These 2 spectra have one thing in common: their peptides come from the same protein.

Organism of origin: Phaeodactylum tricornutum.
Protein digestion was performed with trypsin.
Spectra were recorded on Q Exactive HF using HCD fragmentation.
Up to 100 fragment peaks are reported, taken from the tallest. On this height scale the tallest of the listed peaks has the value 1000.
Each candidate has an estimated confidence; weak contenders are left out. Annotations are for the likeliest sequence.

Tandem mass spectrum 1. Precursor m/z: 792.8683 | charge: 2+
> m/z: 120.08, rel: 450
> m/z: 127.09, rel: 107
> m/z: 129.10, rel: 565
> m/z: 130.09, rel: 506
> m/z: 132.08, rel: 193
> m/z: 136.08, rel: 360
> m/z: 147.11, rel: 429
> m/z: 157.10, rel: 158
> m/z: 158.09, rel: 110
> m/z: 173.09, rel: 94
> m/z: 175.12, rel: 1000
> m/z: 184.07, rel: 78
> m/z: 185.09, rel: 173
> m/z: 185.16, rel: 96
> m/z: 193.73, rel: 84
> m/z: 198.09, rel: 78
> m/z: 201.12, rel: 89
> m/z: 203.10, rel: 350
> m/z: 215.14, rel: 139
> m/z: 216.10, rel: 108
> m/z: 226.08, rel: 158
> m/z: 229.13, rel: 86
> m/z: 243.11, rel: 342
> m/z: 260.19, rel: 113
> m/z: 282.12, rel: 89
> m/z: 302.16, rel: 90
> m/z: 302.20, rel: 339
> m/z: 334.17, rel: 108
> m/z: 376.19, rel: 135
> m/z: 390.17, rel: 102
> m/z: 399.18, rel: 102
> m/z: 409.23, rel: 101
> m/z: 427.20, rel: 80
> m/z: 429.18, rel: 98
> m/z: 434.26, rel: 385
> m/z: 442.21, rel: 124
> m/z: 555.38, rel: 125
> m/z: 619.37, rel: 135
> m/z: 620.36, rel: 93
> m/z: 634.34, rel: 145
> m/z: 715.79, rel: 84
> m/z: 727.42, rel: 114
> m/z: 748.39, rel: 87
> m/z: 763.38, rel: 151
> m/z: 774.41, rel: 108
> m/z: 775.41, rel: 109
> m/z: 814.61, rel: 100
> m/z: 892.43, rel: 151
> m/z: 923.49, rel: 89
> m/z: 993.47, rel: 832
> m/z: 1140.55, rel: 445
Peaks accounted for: [(147.11, "y(1)"), (260.19, "y(2)"), (434.26, "y(4)"), (634.34, "y(6)"), (763.38, "y(7)"), (892.43, "y(8)"), (993.47, "y(9)"), (1140.55, "y(10)"), (203.10, "b(2)"), (129.10, "y(1)-H2O"), (130.09, "y(1)-NH3"), (185.09, "b(2)-H2O"), (427.20, "b(4)-H2O"), (198.09, "int. TN-H2O"), (201.12, "int. SL"), (216.10, "int. TN"), (243.11, "int. NQ"), (390.17, "int. NQF"), (120.08, "Imm-F")]
Proposed sequence: TTNQFTEEAESSLK [0.90]

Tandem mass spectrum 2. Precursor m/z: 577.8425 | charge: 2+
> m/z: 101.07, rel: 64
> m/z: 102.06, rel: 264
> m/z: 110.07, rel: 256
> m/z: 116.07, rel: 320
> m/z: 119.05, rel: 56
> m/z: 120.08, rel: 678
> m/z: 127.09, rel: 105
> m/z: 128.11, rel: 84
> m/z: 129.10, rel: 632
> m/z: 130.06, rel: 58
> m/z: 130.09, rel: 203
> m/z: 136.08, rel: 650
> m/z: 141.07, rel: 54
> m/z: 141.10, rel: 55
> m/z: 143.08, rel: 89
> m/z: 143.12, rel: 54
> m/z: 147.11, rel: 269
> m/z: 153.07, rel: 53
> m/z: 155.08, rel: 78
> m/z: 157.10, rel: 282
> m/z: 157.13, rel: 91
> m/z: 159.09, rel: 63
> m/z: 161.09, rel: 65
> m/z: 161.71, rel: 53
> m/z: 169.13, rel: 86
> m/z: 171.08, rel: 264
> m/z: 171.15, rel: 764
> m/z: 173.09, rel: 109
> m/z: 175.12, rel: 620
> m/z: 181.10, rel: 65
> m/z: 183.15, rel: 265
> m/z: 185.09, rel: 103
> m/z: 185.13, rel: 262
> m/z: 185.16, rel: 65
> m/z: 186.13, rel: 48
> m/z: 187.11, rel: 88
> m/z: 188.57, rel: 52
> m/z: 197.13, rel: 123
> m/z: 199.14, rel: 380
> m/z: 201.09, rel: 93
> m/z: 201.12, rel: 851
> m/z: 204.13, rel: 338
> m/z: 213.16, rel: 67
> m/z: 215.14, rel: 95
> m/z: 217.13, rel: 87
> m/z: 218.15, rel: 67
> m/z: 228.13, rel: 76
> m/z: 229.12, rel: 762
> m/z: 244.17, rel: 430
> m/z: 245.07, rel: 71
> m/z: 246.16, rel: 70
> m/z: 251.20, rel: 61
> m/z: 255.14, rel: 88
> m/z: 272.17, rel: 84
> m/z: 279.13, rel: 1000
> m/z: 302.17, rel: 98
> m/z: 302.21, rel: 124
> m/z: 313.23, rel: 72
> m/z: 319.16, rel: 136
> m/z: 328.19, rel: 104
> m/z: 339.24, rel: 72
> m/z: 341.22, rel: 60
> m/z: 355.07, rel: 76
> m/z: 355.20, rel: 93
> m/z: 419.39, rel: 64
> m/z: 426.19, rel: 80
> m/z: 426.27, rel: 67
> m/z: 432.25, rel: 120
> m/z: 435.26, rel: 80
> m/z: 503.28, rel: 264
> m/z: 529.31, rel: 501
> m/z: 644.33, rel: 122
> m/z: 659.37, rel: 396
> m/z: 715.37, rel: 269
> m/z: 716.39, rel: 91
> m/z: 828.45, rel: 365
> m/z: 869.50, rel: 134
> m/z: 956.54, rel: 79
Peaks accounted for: [(147.11, "y(1)"), (204.13, "y(2)"), (319.16, "y(3)"), (432.25, "y(4)"), (503.28, "y(5)"), (659.37, "y(7)"), (869.50, "y(9)"), (435.26, "y(9)++"), (956.54, "y(10)"), (199.14, "b(2)"), (129.10, "y(1)-H2O"), (130.09, "y(1)-NH3"), (187.11, "y(2)-NH3"), (171.15, "a(2)"), (228.13, "int. GVA"), (341.22, "int. LGVA"), (355.20, "int. SPLG")]
Proposed sequence: VVSPLGVAIDGK [0.99]

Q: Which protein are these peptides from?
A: ATP synthase subunit alpha, chloroplastic (atpA, A0T0F1).

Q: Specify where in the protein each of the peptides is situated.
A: VVSPLGVAIDGK (108-119), TTNQFTEEAESSLK (478-491).

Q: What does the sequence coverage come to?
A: The sequence coverage is 26 of 505 residues, equal to 5%.